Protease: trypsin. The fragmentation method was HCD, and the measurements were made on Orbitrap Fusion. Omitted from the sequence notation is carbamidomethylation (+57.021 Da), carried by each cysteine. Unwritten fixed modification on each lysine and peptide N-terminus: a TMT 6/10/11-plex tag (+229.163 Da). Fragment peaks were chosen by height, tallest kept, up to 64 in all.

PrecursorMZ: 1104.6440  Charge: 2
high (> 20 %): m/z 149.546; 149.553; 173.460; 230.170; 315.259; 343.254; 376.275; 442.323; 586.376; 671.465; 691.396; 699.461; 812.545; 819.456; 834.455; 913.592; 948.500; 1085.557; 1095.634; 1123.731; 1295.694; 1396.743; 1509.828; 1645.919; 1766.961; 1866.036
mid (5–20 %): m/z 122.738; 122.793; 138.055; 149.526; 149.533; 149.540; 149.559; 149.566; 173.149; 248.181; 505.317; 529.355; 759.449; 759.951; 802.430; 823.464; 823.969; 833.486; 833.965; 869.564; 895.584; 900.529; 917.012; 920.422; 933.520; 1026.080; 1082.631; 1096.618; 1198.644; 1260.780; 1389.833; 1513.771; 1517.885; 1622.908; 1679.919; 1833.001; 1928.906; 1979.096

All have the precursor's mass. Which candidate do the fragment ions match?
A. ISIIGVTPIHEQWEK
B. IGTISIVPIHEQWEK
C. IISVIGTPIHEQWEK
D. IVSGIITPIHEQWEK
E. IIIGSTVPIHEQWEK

D. Matches among the b and y ions: 21 for A, 19 for B, 21 for C, 29 for D and 19 for E.

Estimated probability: 99%
Marked peaks:
- 230.170: cleaved tag
- 315.259: a(1)+
- 343.254: b(1)+
- 376.275: y(1)+
- 442.323: b(2)+
- 505.317: y(2)+
- 529.355: b(3)+
- 586.376: b(4)+
- 671.465: a(5)+
- 691.396: y(3)+
- 699.461: b(5)+
- 759.449: b(12)++
- 759.951: b(12)++ M+1
- 802.430: y(4)-NH3+
- 812.545: b(6)+
- 819.456: y(4)+
- 895.584: b(7)-H2O+
- 913.592: b(7)+
- 917.012: b(14)++
- 933.520: y(14)++
- 948.500: y(5)+
- 1085.557: y(6)+
- 1095.634: precursor-H2O++
- 1123.731: b(9)+
- 1198.644: y(7)+
- 1260.780: b(10)+
- 1295.694: y(8)+
- 1389.833: b(11)+
- 1396.743: y(9)+
- 1509.828: y(10)+
- 1517.885: b(12)+
- 1622.908: y(11)+
- 1679.919: y(12)+
- 1766.961: y(13)+
- 1833.001: b(14)+
- 1866.036: y(14)+